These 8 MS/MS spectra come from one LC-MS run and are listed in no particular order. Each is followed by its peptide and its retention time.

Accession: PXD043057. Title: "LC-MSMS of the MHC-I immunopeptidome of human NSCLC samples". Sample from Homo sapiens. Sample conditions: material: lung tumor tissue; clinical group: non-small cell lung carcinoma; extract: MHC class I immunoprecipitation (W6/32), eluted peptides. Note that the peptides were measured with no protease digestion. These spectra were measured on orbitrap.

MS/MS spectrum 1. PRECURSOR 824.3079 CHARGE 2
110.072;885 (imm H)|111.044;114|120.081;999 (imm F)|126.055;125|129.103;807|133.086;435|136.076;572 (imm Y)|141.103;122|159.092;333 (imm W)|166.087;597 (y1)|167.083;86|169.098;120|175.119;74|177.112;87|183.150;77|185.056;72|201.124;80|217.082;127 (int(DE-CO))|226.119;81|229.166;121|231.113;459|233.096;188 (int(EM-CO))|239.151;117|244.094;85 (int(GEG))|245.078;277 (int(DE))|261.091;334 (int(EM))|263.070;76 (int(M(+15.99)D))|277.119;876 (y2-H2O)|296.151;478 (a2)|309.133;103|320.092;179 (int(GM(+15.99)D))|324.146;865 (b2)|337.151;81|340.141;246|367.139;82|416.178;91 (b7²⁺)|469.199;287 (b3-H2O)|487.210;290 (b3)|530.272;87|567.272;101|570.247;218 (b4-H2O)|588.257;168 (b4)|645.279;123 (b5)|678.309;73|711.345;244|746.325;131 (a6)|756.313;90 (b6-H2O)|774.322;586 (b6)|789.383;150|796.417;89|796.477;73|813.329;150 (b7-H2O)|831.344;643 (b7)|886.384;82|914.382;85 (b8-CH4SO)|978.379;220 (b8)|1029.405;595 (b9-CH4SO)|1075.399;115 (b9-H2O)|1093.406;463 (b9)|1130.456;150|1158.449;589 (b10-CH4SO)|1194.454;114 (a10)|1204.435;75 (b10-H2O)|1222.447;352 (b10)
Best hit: HWYTGEGM(+15.99)DEMEF (confident)
Retention time: 57.9 min

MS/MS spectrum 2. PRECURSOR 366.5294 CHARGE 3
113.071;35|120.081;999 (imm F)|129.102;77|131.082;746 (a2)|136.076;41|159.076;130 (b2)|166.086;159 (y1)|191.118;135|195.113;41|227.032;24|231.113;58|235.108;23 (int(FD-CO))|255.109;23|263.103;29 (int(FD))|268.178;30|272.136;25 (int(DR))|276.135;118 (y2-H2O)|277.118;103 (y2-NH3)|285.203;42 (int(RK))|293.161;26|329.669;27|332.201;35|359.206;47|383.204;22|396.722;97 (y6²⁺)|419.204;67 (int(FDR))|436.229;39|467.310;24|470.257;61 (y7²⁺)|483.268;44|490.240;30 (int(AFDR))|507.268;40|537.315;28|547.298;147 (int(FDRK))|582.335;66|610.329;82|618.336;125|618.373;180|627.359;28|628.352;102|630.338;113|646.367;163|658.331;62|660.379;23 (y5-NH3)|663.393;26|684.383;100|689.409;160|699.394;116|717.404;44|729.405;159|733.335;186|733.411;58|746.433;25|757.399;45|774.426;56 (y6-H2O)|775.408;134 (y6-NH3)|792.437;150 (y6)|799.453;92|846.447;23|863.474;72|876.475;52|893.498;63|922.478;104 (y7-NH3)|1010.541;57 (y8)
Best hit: SAFDRKVQF (confident)
Retention time: 42.7 min

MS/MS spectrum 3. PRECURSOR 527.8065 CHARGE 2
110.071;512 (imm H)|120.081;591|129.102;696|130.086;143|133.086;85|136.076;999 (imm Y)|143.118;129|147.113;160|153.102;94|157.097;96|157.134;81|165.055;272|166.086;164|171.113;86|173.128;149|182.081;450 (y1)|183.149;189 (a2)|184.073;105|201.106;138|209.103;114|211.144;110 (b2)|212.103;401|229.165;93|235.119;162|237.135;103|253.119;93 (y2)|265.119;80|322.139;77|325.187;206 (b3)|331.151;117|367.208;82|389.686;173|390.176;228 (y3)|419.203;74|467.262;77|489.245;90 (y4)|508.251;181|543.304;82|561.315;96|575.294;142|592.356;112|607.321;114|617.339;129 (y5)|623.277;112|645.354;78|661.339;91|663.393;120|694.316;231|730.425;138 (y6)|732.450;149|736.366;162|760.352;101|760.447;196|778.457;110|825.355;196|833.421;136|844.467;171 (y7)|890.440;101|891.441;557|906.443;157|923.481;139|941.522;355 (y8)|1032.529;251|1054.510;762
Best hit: LPNIKVHAY (confident)
Retention time: 41.2 min

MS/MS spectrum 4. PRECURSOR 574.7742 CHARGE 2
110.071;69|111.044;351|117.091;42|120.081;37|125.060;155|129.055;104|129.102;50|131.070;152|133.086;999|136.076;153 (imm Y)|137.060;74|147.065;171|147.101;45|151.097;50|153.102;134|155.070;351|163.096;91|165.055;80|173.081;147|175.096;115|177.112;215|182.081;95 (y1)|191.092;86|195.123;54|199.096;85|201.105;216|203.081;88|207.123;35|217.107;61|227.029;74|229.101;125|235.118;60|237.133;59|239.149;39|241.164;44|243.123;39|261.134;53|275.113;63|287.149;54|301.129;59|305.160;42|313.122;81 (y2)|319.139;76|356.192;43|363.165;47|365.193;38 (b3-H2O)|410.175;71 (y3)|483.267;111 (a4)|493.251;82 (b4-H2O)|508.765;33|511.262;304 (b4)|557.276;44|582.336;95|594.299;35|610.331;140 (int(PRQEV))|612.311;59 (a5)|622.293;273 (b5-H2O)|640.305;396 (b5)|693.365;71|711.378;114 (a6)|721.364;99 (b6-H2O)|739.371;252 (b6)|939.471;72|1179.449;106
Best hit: EPRQEVPMY (confident)
Retention time: 36.7 min

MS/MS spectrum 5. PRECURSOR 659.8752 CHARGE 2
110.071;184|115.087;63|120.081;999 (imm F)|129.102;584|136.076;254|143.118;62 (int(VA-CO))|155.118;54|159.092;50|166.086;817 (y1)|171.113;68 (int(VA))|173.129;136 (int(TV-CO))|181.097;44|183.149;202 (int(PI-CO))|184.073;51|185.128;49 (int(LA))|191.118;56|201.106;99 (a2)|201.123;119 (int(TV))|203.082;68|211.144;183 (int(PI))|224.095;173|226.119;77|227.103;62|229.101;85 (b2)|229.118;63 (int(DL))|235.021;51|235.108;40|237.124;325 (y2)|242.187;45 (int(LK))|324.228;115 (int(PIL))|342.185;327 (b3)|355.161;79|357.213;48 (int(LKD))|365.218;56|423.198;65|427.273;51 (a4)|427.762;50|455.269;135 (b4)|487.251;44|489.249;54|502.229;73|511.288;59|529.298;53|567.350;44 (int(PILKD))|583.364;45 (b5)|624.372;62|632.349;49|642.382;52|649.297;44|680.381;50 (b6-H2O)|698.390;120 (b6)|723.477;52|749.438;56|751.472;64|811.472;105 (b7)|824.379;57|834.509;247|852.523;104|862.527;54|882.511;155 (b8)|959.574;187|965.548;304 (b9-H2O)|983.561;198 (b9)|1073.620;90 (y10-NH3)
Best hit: MPILKDLATVAF (confident)
Retention time: 81.8 min

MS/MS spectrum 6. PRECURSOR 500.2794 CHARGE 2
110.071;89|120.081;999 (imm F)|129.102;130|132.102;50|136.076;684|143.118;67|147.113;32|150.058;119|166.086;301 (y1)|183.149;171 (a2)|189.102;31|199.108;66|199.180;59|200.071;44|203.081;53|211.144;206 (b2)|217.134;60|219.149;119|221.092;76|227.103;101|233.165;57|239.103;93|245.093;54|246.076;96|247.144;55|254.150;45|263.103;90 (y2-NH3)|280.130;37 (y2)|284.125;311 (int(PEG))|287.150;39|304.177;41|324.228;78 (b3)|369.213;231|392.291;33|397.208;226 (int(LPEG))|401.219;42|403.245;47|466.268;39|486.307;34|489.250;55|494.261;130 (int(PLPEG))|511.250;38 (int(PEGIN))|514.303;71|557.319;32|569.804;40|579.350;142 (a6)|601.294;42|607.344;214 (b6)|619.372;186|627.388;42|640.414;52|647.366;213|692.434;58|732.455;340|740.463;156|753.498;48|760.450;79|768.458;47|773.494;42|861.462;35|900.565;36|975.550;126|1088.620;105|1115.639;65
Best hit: IPLPEGINF (confident)
Retention time: 71.6 min

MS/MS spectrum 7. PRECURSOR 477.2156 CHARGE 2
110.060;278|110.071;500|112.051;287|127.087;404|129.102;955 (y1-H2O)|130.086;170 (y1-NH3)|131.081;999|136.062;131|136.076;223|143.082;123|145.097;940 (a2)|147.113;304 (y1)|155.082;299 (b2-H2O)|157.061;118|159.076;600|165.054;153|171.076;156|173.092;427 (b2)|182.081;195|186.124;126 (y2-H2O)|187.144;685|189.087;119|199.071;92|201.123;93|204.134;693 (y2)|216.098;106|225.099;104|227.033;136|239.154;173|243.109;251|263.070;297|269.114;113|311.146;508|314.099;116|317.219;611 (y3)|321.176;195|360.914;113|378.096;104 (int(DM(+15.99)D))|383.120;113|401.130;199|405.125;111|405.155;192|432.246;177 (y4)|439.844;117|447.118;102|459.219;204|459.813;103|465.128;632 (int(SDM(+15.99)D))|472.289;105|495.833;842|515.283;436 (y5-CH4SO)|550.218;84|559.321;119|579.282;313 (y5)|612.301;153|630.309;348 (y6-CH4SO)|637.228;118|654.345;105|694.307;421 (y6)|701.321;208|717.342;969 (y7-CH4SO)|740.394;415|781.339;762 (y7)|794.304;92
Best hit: ATSDM(+15.99)DIGK (confident)
Retention time: 14.4 min

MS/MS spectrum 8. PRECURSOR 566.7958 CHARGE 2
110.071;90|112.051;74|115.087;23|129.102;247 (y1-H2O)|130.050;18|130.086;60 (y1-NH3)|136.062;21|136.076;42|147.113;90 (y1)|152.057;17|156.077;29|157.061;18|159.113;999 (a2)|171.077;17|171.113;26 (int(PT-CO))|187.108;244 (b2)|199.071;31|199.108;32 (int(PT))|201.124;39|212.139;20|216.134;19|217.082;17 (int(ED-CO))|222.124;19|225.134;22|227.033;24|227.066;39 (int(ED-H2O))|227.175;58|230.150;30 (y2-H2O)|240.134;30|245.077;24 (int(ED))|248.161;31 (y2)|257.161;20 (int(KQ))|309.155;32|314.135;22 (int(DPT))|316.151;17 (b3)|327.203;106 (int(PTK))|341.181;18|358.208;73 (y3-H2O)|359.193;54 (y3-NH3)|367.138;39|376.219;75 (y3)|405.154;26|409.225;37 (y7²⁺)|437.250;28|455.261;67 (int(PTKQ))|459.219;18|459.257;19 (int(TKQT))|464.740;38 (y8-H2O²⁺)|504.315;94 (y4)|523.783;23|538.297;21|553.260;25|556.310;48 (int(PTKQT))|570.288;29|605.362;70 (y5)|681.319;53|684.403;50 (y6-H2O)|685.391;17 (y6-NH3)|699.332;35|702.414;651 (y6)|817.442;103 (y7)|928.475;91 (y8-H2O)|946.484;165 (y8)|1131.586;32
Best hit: SVEDPTKQTK (confident)
Retention time: 14.1 min